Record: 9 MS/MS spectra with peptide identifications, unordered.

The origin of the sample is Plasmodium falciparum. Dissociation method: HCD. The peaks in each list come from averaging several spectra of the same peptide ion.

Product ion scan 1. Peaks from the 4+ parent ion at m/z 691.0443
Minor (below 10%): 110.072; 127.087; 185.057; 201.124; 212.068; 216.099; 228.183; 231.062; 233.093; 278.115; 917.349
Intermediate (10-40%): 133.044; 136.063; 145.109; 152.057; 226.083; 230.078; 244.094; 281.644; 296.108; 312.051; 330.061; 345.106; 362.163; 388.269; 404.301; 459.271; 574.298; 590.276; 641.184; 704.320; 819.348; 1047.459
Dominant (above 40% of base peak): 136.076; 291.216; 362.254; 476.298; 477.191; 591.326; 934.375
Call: (itraq4)-GC(cam)DINDDLC(cam)YNENDDNVDNAK(itraq4)
Confidence in the match: 0.99
Bonds covered: 11 of 20
Order not shown by the fragments: G1-C2, C9-V17
Ion assignments: C(cam) immonium = 133.044, Y immonium = 136.076, cleaved tag = 145.109, internal NE-CO = 216.099, internal NE-H2O = 226.083, internal ND = 230.078, internal DD = 231.062, internal NE = 244.094, internal YN = 278.115, y1 = 291.216, internal NDD = 345.106, b2 = 362.163, y2 = 362.254, y3-NH3 = 459.271, y3 = 476.298, b3 = 477.191, y4-NH3 = 574.298, b4 = 590.276, y4 = 591.326, b5 = 704.320, b6 = 819.348, b7-NH3 = 917.349, b7 = 934.375, b8 = 1047.459

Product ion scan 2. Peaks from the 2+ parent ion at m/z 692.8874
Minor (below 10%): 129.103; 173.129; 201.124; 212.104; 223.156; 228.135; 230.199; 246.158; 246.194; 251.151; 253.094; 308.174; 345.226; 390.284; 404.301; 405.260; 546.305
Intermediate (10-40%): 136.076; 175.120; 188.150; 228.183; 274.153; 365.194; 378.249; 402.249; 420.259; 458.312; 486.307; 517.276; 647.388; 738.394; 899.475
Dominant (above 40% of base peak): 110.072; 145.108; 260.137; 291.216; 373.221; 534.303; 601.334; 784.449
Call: (itraq4)-DLIDHINEK(itraq4)
Confidence in the match: 0.99
Bonds covered: 8 of 8
Order not shown by the fragments: none
Ion assignments: H immonium = 110.072, cleaved tag = 145.108, internal HI-CO = 223.156, internal IN = 228.135, internal HI = 251.151, internal DH = 253.094, b1 = 260.137, y1 = 291.216, a2 = 345.226, internal HIN = 365.194, b2 = 373.221, y2-H2O = 402.249, y2 = 420.259, a3 = 458.312, b3 = 486.307, y3-NH3 = 517.276, y3 = 534.303, b4 = 601.334, y4 = 647.388, b5 = 738.394, y5 = 784.449, y6 = 899.475

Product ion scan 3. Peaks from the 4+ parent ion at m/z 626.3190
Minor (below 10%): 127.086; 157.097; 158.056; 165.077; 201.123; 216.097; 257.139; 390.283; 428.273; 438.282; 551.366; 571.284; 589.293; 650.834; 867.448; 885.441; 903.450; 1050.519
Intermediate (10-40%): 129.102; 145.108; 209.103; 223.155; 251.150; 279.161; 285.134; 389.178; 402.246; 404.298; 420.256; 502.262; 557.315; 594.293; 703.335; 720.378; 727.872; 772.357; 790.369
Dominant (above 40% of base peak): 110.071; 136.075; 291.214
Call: (itraq4)-EDLSNSLFHLATYFYHEK(itraq4)
Confidence in the match: 0.99
Bonds covered: 14 of 17
Order not shown by the fragments: E1-D2, A11-Y13
Ion assignments: H immonium = 110.071, Y immonium = 136.075, cleaved tag = 145.108, internal LS = 201.123, internal HL-CO = 223.155, internal HL = 251.150, internal FH-CO = 257.139, y3(2+) = 279.161, internal FH = 285.134, y1 = 291.214, b2 = 389.178, y2-H2O = 402.246, y2 = 420.256, b3 = 502.262, y3 = 557.315, b4-H2O = 571.284, b4 = 589.293, b9(2+) = 594.293, b10(2+) = 650.834, b5 = 703.335, y4 = 720.378, b12-H2O(2+) = 727.872, b6-H2O = 772.357, b6 = 790.369, y5 = 867.448, b7-H2O = 885.441, b7 = 903.450, b8 = 1050.519

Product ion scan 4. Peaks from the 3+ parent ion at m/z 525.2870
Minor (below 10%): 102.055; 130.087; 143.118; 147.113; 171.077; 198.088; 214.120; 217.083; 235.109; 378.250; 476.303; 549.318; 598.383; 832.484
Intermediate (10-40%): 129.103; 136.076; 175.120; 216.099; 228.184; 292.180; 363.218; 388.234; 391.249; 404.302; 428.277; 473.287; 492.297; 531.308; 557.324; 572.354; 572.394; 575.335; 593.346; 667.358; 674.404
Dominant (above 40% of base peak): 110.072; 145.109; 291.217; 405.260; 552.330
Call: (itraq4)-FVTTVNTDFNK(itraq4)
Confidence in the match: 0.99
Bonds covered: 8 of 10
Order not shown by the fragments: V5-T7
Ion assignments: cleaved tag = 145.109, internal NT-H2O = 198.088, internal VN = 214.120, internal NT = 216.099, internal TD = 217.083, y1 = 291.217, b1 = 292.180, y2-NH3 = 388.234, b2 = 391.249, y2 = 405.260, b3 = 492.297, y3 = 552.330, b4-H2O = 575.335, b4 = 593.346, y4 = 667.358, b5-H2O = 674.404

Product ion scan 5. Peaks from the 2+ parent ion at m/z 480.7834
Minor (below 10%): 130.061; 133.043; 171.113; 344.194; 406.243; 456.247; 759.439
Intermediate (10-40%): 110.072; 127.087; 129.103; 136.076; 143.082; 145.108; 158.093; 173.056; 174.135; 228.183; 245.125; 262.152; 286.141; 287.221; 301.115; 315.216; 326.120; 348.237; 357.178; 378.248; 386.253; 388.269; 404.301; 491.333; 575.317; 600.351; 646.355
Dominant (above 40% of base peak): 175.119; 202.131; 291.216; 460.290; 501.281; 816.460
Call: (itraq4)-GIADVVSR
Confidence in the match: 0.99
Bonds covered: 7 of 7
Source protein: Inosine triphosphate pyrophosphatase (MAL7P1.110, Q8IBP3)
Order not shown by the fragments: none
Ion assignments: cleaved tag = 145.108, y1-NH3 = 158.093, a1 = 174.135, y1 = 175.119, b1 = 202.131, y2-NH3 = 245.125, y2 = 262.152, internal ADV = 286.141, a2 = 287.221, b2 = 315.216, y3-NH3 = 344.194, b3 = 386.253, y4 = 460.290, b4 = 501.281, y5 = 575.317, b5 = 600.351, y6 = 646.355, y7 = 759.439

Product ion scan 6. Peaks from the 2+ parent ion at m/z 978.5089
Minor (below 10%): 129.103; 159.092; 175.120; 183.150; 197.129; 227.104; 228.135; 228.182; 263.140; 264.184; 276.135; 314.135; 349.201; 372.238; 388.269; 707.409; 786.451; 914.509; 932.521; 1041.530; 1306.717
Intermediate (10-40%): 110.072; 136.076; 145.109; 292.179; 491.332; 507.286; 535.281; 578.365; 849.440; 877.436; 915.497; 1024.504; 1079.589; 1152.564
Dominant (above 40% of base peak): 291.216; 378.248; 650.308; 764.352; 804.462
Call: (itraq4)-FGWDNIFQPESLSK(itraq4)
Confidence in the match: 0.99
Bonds covered: 13 of 13
Source protein: Inosine triphosphate pyrophosphatase (MAL7P1.110, Q8IBP3)
Order not shown by the fragments: none
Ion assignments: cleaved tag = 145.109, W immonium = 159.092, internal PE = 227.104, internal NI = 228.135, a1 = 264.184, internal FQ = 276.135, y1 = 291.216, b1 = 292.179, internal PES = 314.135, b2 = 349.201, y2 = 378.248, y3 = 491.332, a3 = 507.286, b3 = 535.281, y4 = 578.365, b4 = 650.308, y5 = 707.409, b5 = 764.352, y6-H2O = 786.451, y6 = 804.462, a6 = 849.440, b6 = 877.436, y7-H2O = 914.509, y7-NH3 = 915.497, y7 = 932.521, b7 = 1024.504, y8 = 1079.589, b8 = 1152.564, y10 = 1306.717

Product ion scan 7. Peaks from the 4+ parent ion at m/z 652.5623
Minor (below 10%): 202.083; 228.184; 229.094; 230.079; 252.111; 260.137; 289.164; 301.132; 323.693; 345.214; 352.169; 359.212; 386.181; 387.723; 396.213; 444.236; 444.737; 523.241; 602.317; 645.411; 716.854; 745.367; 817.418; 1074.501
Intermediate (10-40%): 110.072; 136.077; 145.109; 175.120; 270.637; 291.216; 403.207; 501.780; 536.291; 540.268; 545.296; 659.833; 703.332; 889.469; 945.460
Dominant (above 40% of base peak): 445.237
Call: (itraq4)-DK(itraq4)NAGDLSNDNTEEIYHNNR
Confidence in the match: 0.99
Bonds covered: 17 of 19
Source protein: Putative E3 ubiquitin-protein ligase protein PFF1365c (PFF1365c, C6KTB7)
Order not shown by the fragments: K2-N3, E14-I15
Ion assignments: H immonium = 110.072, Y immonium = 136.077, cleaved tag = 145.109, y1 = 175.120, internal SN = 202.083, internal NN = 229.094, internal ND = 230.079, internal HN = 252.111, b1 = 260.137, y4(2+) = 270.637, y2 = 289.164, internal YH = 301.132, b3(2+) = 323.693, y5(2+) = 352.169, b4(2+) = 359.212, y3-NH3 = 386.181, b5(2+) = 387.723, y3 = 403.207, b6(2+) = 445.237, b7(2+) = 501.780, y4-NH3 = 523.241, b8-H2O(2+) = 536.291, y4 = 540.268, b8(2+) = 545.296, b9(2+) = 602.317, b10(2+) = 659.833, y5 = 703.332, b11(2+) = 716.854, b6 = 889.469, y7 = 945.460, y8 = 1074.501

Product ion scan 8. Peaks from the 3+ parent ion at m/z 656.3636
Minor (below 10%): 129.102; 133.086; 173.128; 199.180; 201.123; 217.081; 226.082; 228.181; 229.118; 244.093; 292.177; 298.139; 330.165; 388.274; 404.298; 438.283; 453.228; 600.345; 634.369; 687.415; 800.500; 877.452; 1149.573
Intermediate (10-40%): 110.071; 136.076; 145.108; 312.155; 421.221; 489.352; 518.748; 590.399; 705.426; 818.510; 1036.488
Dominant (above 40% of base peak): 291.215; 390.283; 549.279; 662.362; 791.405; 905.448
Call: (itraq4)-FEQLENMIIDTVVK(itraq4)
Confidence in the match: 0.99
Bonds covered: 13 of 13
Order not shown by the fragments: none
Ion assignments: cleaved tag = 145.108, internal TV-CO = 173.128, internal TV = 201.123, internal DT = 217.081, internal EN-H2O = 226.082, internal ID = 229.118, internal EN = 244.093, y1 = 291.215, b1 = 292.177, internal IDT-H2O = 312.155, internal IDT = 330.165, y2 = 390.283, b2 = 421.221, y3 = 489.352, b3 = 549.279, y4 = 590.399, a4 = 634.369, b4 = 662.362, y5-H2O = 687.415, y5 = 705.426, b5 = 791.405, y6-H2O = 800.500, y6 = 818.510, a6 = 877.452, b6 = 905.448, b7 = 1036.488, b8 = 1149.573

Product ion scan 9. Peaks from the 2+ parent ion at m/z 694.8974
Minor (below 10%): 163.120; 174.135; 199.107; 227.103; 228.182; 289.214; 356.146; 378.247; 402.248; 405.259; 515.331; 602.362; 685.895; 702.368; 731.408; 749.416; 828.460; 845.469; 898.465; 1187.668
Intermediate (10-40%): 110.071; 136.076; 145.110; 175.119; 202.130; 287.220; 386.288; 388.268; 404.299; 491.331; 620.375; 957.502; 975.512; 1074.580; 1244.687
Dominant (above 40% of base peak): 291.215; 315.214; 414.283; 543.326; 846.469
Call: (itraq4)-GLVEPEESLK(itraq4)
Confidence in the match: 0.99
Bonds covered: 9 of 9
Order not shown by the fragments: none
Ion assignments: cleaved tag = 145.110, a1 = 174.135, internal EP-CO = 199.107, b1 = 202.130, internal EP = 227.103, a2 = 287.220, y1 = 291.215, b2 = 315.214, internal EPE = 356.146, a3 = 386.288, y2 = 404.299, b3 = 414.283, y3 = 491.331, a4 = 515.331, b4 = 543.326, y4-H2O = 602.362, y4 = 620.375, precursor-H2O(2+) = 685.895, y5-H2O = 731.408, y5 = 749.416, y6-H2O = 828.460, y6 = 846.469, b7 = 898.465, y7-H2O = 957.502, y7 = 975.512, y8 = 1074.580, y9 = 1187.668